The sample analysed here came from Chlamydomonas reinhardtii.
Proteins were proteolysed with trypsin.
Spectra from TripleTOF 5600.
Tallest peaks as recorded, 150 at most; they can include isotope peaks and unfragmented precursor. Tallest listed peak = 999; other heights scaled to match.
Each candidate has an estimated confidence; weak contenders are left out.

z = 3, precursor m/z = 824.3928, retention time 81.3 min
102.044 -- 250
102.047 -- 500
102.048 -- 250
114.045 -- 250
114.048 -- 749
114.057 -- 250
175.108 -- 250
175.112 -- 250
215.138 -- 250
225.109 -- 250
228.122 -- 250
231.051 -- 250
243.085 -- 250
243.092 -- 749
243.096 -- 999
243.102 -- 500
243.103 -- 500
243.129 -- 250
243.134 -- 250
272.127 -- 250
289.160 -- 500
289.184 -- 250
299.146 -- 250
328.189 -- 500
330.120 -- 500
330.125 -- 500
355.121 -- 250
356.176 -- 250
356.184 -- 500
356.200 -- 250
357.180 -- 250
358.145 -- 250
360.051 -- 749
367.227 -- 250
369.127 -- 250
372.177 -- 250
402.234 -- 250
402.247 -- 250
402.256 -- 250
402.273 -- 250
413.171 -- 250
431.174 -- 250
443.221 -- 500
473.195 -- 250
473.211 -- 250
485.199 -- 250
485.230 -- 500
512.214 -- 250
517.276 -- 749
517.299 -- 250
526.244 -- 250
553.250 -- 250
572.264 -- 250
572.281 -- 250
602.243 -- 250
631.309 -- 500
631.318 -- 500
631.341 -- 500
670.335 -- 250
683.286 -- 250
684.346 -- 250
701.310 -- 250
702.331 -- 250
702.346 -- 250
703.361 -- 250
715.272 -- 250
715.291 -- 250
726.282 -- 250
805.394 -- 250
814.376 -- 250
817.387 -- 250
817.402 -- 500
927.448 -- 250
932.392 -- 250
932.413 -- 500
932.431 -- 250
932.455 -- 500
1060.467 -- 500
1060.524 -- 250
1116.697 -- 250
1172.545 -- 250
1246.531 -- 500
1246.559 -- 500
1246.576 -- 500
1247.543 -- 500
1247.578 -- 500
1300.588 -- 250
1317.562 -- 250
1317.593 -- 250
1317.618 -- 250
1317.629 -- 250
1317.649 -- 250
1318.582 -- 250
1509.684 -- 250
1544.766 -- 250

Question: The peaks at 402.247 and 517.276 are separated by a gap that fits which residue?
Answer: The distance between the peaks is 115.029, which fits the residue mass of aspartate (D), 115.027.

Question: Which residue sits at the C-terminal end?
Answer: Arginine, symbol R.

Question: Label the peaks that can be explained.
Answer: 289.160: y2 | 402.247: y3 | 517.276: y4 | 631.318: y5 | 702.346: y6 | 817.387: y7 | 932.413: y8 | 1060.467: y9 | 1246.531: y11 | 1317.562: y12 | 114.057: b1 | 243.096: b2 | 356.184: b3 | 485.230: b4 | 715.272: b6 | 927.448: b8 | 684.346: y6-H2O | 328.189: a3 | 372.177: int(ELE) | 1247.543: y11 iso1

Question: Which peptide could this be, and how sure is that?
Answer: [Acetyl]-AELEDDVLVQAGEQDDANDLNR (secure, 99%)